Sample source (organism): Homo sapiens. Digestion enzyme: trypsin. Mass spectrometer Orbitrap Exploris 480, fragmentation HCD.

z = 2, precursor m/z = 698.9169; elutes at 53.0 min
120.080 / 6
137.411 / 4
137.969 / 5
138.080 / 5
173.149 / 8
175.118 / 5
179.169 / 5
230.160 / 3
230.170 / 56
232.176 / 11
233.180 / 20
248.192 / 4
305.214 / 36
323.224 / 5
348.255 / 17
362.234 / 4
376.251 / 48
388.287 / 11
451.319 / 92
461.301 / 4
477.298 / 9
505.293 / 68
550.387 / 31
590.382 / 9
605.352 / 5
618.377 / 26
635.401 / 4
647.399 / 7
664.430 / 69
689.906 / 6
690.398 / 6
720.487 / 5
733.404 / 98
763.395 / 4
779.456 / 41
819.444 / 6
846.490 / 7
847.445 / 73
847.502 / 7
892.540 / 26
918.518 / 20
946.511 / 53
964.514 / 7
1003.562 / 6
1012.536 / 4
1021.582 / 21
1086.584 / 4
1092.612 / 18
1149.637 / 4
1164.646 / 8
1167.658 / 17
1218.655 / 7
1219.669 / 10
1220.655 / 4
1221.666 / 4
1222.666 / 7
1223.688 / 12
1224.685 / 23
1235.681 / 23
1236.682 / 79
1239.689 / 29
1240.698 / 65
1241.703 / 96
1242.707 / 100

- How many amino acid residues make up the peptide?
  7 amino acid residues.

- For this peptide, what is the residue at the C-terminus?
  Lysine (K).

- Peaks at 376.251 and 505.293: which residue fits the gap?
  A gap of 129.042 fits glutamate (E), residue mass 129.043.

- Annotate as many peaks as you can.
  451.319 (y1 +K[TMTpro]), 550.387 (y2 +V), 664.430 (y3 +N), 779.456 (y4 +D), 892.540 (y5 +I), 1021.582 (y6 +E), 376.251 (b1 +[TMTpro]-A), 505.293 (b2 +E), 618.377 (b3 +I), 733.404 (b4 +D), 847.445 (b5 +N), 946.511 (b6 +V), 647.399 (y3-NH3), 1003.562 (y6-H2O), 348.255 (a1), 477.298 (a2), 590.382 (a3), 918.518 (a6), 689.906 (precursor-H2O++), 690.398 (precursor-NH3++), 305.214 (whole tag)

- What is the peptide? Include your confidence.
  {"[TMTpro]-AEIDNVK[TMTpro]": 0.99}

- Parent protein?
  Keratin, type II cytoskeletal 5 (KRT5, P13647), residues 398 to 404.

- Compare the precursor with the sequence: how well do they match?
  Theoretical m/z = 698.9182, thus error = -1.9 ppm.

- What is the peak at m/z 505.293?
  m/z 505.293 is due to b2, that is, the first 2 residues (AE), charge 1+.